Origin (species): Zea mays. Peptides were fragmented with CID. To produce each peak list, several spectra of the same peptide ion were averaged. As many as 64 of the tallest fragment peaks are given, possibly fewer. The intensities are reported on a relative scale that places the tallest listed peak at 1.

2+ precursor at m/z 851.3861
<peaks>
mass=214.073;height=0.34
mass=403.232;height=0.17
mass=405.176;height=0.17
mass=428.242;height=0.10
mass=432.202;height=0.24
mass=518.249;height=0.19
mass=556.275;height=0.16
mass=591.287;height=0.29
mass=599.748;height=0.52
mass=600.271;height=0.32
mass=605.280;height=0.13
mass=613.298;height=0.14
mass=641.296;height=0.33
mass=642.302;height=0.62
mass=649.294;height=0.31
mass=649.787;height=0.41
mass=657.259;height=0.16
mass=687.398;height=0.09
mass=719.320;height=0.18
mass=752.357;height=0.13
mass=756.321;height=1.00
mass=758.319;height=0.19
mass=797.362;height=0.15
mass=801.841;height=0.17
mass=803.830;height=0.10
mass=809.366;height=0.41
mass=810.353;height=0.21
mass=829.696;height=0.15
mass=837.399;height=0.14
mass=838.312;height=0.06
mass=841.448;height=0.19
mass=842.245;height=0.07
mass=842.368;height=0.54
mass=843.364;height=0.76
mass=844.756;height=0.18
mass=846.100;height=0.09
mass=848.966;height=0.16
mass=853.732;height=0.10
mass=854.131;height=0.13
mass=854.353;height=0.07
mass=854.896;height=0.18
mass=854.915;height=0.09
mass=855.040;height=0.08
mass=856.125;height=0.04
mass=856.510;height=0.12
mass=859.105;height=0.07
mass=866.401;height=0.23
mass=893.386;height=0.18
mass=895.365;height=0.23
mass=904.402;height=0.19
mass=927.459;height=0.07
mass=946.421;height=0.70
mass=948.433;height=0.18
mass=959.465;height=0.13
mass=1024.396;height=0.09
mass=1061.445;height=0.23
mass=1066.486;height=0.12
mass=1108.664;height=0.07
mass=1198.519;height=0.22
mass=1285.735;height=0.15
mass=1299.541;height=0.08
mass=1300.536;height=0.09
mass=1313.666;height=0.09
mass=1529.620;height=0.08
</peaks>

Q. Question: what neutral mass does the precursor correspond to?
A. In daltons, 1700.758, from (m/z − 1.00728) × 2.

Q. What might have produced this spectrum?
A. VSSMVHDHGFSDLDR 99%

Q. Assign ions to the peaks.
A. 403.232 is y3, 405.176 is b4, 518.249 is y4, 599.748 is y10++, 605.280 is y5, 613.298 is a6, 641.296 is b6, 649.294 is y11++, 649.787 is y11++ M+1, 752.357 is y6, 756.321 is b7, 758.319 is y13++, 801.841 is y14++, 809.366 is y7, 842.368 is p-H2O++, 893.386 is b8, 946.421 is y8, 1061.445 is y9, 1198.519 is y10, 1299.541 is b12, 1300.536 is b12 M+1

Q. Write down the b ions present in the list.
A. b4, b6, b7, b8 and b12.

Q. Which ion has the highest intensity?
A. Peak m/z 756.321 -> b7: the first 7 residues (VSSMVHD), charge 1+.

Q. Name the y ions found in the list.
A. y3, y4, y5, y6, y7, y8, y9, y10, y11, y13 and y14.